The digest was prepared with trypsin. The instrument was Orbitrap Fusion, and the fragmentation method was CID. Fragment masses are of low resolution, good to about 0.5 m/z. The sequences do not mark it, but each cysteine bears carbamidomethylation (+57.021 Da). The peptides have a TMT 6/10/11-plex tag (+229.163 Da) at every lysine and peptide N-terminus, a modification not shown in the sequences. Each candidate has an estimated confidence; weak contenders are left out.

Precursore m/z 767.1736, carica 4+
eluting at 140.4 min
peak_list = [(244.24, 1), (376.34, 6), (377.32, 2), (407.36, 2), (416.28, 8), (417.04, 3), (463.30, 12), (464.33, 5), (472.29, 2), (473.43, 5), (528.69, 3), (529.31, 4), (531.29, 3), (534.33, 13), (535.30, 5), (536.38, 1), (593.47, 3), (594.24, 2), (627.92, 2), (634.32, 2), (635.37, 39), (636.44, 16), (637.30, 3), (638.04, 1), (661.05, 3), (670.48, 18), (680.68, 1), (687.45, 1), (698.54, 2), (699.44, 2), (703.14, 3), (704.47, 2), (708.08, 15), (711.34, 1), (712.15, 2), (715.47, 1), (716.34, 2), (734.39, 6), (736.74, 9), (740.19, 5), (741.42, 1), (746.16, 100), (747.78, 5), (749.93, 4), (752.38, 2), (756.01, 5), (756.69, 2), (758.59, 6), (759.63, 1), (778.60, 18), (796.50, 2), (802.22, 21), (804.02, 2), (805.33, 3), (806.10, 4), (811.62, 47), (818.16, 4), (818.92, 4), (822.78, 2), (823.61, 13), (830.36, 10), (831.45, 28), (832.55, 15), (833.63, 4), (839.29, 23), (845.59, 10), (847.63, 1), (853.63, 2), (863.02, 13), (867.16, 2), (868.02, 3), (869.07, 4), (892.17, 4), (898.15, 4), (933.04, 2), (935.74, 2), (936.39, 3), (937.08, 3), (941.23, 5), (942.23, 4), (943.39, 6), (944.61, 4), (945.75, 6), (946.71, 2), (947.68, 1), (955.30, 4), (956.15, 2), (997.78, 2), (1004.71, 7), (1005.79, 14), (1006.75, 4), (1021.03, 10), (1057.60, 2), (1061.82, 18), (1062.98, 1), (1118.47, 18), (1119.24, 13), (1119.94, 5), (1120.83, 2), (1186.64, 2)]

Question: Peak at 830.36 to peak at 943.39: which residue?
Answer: gap=113.03; residue=leucine or isoleucine (L/I); residue mass=113.08

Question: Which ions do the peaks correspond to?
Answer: {"376.34": "y1 +K", "463.30": "y2 +S", "534.33": "y3 +A", "635.37": "y4 +T", "734.39": "y5 +V", "831.45": "y6 +P", "818.16": "y13 2+", "941.23": "y15 2+ +FV", "1005.79": "y16 2+ +E", "746.16": "y18 3+ +LI", "531.29": "b3 +DAD", "830.36": "b6 +LAD", "943.39": "b7 +L", "1004.71": "b16 2+", "416.28": "b2 or y6 2+", "1118.47": "y18 2+ or b18 2+", "377.32": "y1 isotope", "464.33": "y2 isotope", "535.30": "y3 isotope", "636.44": "y4 isotope", "832.55": "y6 isotope"}

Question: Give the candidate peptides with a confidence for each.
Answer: {"DADLADLIEFVGRPEHLNPVTASK": "high, 99%"}

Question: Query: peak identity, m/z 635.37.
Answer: That's y4 at m/z 635.37, in other words the last 4 residues (TASK), charge 1+.

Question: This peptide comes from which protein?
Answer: DNA double-strand break repair Rad50 ATPase (PAPYR_5885, A0ABQ8UKV2), residues 1745 to 1768.

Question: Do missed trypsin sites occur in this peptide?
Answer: Zero.

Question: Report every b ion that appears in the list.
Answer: b3, b6, b7 and b16.